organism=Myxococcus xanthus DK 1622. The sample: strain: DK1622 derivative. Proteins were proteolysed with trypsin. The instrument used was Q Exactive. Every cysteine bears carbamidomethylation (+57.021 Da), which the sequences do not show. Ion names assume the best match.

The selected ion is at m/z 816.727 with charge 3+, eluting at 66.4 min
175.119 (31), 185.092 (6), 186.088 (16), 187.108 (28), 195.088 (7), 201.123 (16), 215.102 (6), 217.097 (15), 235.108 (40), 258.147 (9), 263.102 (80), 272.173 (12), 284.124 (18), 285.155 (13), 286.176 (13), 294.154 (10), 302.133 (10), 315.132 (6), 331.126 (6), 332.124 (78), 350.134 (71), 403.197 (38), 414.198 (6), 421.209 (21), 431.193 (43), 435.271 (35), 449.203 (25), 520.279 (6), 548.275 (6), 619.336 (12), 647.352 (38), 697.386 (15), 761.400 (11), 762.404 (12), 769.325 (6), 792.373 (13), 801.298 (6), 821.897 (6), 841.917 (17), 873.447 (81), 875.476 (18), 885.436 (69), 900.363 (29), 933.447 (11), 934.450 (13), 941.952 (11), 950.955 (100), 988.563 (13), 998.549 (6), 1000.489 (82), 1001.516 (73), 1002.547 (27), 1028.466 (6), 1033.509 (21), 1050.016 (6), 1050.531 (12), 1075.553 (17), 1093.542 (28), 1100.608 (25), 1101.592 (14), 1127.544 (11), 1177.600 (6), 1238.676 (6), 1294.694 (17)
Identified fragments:
* 175.119 = y1 +R
* 435.271 = y3 +IF
* 647.352 = y5 +PD
* 873.447 = y7 +PE
* 1100.608 = y9 +VK
* 619.336 = y10++ +H
* 1294.694 = y11 +G
* 697.386 = y12++ +V
* 841.917 = y14++ +CE
* 885.436 = y15++ +S
* 950.955 = y16++ +M
* 1000.489 = y17++ +V
* 1050.016 = y18++ +V
* 1093.542 = y19++ +S
* 263.102 = b2 +FD
* 350.134 = b3 +S
* 449.203 = b4 +V
* 548.275 = b5 +V
* 941.952 = y16-H2O++
* 332.124 = b3-H2O
* 431.193 = b4-H2O
* 235.108 = a2
* 421.209 = a4
* 520.279 = a5
* 187.108 = SV internal
* 195.088 = GH internal
* 284.124 = DSV-H2O internal
* 286.176 = SVV internal
* 294.154 = VGH internal
* 302.133 = DSV internal
Proposed peptide: FDSVVMSCEVGHVKPEPDIFR
Estimated probability: 99%
Modified residues: only the fixed ones
Chemical formula: C108H166N28O33S2
Calculated mass: 2447.1614 Da
Backbone bonds with an ion: 14 of 20
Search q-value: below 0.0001
Taxon: Myxococcus xanthus
Measured neutral mass: 2447.159 Da
Residues the ladder does not order: F1-D2, C8-E9, V13-K14, P15-E16, P17-D18, I19-F20